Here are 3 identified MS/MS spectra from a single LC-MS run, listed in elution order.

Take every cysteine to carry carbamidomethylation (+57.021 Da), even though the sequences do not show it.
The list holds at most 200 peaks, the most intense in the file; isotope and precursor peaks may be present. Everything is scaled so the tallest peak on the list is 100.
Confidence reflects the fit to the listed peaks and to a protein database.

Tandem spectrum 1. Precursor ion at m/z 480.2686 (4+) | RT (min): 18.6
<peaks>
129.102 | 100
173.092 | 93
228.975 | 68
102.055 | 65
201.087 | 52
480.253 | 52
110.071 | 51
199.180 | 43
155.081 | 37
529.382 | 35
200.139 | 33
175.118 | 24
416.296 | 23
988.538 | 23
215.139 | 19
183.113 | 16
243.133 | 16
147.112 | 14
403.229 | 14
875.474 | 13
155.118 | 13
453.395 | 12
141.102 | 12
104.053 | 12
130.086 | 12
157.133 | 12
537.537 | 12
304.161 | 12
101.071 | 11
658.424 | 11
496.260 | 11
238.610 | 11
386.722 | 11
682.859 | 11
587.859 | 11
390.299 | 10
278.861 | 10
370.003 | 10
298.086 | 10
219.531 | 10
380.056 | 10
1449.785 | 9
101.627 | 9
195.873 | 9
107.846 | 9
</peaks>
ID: AELIKTHHNDTELIRK
Confidence: high
Elemental formula: C83H140N26O26 | Mass error: +1.1 ppm | Species: Homo sapiens | Measured neutral mass: 1917.045 Da
Ion assignments:
102.055 → immonium E
110.071 → immonium H
129.102 → y1-H2O
130.086 → y1-NH3
147.112 → y1
173.092 → a2
200.139 → y3-NH3 2+
201.087 → b2
416.296 → y3
529.382 → y4
658.424 → y5
988.538 → y8

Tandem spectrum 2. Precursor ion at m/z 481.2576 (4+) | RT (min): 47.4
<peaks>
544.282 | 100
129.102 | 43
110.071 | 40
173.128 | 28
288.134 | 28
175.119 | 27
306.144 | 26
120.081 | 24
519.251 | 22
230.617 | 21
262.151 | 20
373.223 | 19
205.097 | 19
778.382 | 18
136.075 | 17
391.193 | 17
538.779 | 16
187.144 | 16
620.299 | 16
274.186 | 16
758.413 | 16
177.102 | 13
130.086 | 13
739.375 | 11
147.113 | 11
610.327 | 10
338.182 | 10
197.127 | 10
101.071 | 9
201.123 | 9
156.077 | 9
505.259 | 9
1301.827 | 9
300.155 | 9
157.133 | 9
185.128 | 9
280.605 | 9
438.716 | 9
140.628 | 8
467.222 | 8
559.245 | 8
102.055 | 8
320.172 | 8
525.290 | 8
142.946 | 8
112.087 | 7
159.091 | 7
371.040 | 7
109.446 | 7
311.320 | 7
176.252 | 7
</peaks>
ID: SIHEIPRQDILTQESR
Confidence: very high
Elemental formula: C81H136N26O28 | Mass error: -0.2 ppm | Species: Homo sapiens | Measured neutral mass: 1921.001 Da
Ion assignments:
101.071 → immonium Q
102.055 → immonium E
110.071 → immonium H
112.087 → immonium R-NH3
173.128 → a2
175.119 → y1
201.123 → b2
262.151 → y2
320.172 → b3-H2O
338.182 → b3
391.193 → y3
467.222 → b4
519.251 → y4
538.779 → b9 2+
610.327 → int PRQDI
620.299 → y5

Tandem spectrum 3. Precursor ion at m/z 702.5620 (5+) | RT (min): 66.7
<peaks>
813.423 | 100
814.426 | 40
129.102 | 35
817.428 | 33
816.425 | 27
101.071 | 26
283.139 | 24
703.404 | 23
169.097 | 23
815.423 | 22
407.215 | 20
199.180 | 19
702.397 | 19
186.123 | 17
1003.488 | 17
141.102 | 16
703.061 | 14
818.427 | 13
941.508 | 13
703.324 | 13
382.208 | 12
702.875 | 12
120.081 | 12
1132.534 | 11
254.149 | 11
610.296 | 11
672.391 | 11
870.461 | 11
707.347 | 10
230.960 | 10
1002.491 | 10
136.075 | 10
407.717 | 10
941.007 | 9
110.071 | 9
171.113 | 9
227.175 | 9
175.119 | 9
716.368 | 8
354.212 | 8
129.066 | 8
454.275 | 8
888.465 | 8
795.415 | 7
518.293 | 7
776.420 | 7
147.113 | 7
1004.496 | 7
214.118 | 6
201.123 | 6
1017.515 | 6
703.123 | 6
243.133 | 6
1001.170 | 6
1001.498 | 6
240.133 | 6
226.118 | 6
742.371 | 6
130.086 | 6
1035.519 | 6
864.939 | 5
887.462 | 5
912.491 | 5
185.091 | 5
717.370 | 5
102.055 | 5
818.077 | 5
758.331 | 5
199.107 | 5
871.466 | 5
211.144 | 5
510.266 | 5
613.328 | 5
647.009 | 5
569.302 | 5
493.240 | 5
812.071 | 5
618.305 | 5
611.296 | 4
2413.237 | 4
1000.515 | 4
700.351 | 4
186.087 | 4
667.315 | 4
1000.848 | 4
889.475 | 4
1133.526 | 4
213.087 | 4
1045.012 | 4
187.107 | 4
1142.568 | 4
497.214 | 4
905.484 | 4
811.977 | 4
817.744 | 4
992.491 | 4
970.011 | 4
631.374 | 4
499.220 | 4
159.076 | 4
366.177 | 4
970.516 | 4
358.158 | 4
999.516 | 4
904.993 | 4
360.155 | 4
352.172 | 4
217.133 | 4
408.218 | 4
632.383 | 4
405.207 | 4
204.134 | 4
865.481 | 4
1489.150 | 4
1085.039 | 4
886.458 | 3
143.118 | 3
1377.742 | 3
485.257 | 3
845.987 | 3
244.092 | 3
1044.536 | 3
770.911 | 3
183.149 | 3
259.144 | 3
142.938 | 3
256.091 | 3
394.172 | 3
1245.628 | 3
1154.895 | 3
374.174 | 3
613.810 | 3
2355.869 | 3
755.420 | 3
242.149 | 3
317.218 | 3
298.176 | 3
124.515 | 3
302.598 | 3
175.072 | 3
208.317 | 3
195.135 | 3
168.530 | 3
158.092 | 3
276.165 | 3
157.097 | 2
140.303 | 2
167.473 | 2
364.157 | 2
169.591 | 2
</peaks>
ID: GAPANVSSSDLTGRQEVSRIPASQTSVPFDHLGK
Confidence: high
Elemental formula: C149H242N46O52 | Mass error: +0.9 ppm | Species: Homo sapiens | Measured neutral mass: 3507.774 Da
Ion assignments:
101.071 → a2
102.055 → immonium E
110.071 → immonium H
120.081 → immonium F
129.066 → b2
129.102 → y1-H2O
130.086 → y1-NH3
147.113 → y1
186.123 → y2-H2O
187.107 → y2-NH3
204.134 → y2
226.118 → b3
240.133 → int APA
283.139 → int PAN
317.218 → y3
360.155 → int PFD
366.177 → int DHL
382.208 → int PANV
394.172 → b5-NH3
407.215 → y7 2+
407.717 → y7 2+ M+1
408.218 → y7 2+ M+2
454.275 → y4
493.240 → b6-NH3
497.214 → int PFDH
510.266 → b6
569.302 → y5
610.296 → int PFDHL
611.296 → int PFDHL M+1
647.009 → y18 3+
667.315 → int PFDHLG
716.368 → y6
717.370 → y6 M+1
742.371 → y14 2+
795.415 → y7-H2O
813.423 → y7
814.426 → y7 M+1
815.423 → y7 M+2
912.491 → y8
970.011 → y18 2+
970.516 → y18 2+ M+1
999.516 → y9
1000.515 → y28 3+
1000.848 → y28 3+ M+1

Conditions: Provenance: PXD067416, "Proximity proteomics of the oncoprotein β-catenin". The sample is from Homo sapiens. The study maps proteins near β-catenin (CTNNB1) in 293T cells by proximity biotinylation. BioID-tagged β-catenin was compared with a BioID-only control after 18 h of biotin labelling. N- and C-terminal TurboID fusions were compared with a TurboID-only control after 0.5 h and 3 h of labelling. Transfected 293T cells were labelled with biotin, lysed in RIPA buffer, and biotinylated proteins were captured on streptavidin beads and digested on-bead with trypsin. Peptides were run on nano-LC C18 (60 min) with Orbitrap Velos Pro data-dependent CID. Conditions of this sample: strain: HEK293T; material: cells, streptavidin pull-down of biotinylated proteins; treatment: biotin; dose: 500 µM biotin; time: 3 h biotin labelling; medium: DMEM with 10% fetal bovine serum. Protease used: trypsin. Note that the data were acquired on LTQ Orbitrap Velos with HCD fragmentation.